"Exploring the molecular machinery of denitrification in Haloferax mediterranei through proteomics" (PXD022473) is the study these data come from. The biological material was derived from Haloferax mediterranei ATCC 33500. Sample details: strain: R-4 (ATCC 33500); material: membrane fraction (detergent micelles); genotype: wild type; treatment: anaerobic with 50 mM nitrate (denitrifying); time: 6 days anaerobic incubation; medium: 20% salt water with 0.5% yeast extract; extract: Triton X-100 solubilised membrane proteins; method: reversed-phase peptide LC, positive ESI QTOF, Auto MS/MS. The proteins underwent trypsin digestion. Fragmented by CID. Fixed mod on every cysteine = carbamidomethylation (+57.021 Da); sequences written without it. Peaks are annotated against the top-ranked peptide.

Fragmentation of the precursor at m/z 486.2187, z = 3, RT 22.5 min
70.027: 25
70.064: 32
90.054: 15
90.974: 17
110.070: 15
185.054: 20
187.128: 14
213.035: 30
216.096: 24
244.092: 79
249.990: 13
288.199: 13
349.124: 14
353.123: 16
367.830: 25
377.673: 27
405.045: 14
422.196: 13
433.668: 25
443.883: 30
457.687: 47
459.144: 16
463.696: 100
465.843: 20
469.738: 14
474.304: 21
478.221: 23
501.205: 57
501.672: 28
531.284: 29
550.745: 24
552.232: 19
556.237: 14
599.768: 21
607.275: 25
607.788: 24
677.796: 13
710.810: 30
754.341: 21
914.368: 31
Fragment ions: b2 (244.092), y8++ (501.205), y7++ (457.687), imm P (70.064), y7 (914.368), y6++ (377.673), y10++ (607.275), y9++ (550.745), a2 (216.096), y6 (754.341), imm H (110.070)
Best candidate: NELVSCPNCHAR
Chance of being right: 90%
Mods: only the fixed ones; Formula: C57H93N21O20S2; Theoretical neutral mass: 1455.6347 Da; Share of listed intensity explained: 37%; Stretches of unproven order: N1-E2, P7-R12